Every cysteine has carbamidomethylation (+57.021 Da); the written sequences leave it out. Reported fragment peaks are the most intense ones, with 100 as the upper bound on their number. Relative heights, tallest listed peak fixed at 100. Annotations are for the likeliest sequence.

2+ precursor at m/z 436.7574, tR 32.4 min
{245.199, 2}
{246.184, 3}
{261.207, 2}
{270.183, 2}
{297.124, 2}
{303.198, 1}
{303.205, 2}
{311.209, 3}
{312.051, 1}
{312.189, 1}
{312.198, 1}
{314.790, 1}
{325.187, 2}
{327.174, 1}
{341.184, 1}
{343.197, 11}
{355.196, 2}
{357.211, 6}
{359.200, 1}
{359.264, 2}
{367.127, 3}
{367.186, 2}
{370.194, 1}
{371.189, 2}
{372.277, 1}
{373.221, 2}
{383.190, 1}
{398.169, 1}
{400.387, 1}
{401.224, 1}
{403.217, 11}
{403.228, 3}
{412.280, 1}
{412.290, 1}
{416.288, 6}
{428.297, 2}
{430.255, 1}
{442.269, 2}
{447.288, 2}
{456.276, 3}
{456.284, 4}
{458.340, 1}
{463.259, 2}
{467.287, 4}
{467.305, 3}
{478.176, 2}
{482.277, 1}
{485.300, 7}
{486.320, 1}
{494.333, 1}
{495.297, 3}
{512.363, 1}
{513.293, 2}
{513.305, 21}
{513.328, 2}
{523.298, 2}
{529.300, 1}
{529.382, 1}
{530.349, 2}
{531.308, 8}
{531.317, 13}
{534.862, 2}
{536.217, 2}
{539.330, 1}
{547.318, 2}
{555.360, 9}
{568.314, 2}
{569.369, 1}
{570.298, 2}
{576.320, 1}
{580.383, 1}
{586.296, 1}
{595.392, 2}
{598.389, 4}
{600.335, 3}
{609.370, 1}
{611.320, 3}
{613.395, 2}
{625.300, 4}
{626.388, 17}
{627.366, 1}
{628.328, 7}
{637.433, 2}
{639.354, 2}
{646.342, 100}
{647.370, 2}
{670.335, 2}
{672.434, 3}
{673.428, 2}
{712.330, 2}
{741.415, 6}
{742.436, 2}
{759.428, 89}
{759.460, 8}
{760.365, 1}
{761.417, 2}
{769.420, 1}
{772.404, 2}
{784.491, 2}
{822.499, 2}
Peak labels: 531.308 is y4+; 646.342 is y5+; 759.428 is y6+; 570.298 is b5+; 513.293 is y4-H2O+; 341.184 is b6-NH3++
Suggested sequence: ILN(+0.98)MPKR, moderate

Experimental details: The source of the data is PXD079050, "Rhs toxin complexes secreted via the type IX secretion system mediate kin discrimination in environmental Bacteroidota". Species of origin: Chryseobacterium nematophagum. The sample: material: culture supernatant (secreted proteins); genotype: wild type; time: overnight culture; extract: TCA precipitation. The peptides result from digestion with trypsin. Recorded on timsTOF HT.